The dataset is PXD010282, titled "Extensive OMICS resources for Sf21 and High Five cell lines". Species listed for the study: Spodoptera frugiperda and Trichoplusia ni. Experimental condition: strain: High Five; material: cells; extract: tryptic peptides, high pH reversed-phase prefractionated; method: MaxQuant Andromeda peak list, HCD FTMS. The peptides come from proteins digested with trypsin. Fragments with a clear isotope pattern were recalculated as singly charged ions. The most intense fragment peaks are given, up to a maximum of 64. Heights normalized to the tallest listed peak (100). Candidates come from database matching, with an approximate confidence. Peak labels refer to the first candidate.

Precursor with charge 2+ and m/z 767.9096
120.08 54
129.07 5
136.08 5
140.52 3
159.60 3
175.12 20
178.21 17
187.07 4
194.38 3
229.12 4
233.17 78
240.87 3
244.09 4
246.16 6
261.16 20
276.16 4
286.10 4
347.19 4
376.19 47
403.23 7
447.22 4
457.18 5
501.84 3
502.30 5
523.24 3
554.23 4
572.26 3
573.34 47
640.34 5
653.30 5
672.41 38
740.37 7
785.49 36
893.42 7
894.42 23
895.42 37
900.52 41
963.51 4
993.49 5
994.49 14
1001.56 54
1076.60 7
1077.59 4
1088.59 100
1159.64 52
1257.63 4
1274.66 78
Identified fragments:
y1 175.12
y3 403.23
y4 502.30
y5 573.34
y6 672.41
y7 785.49
y8 900.52
y9 1001.56
y10 1088.59
y11 1159.64
y12 1274.66
b2 261.16
b3 376.19
b4 447.22
y12-NH3 1257.63
a2 233.17
int. DA 187.07
int. LD 229.12
Imm-F 120.08
Peptide: FLDASTDLVAVVER [very high, 99%]
Modified residues: none; Bond coverage: 11 of 13; Taxon: Trichoplusia ni; Order not shown by the fragments: F1-L2, V12-E13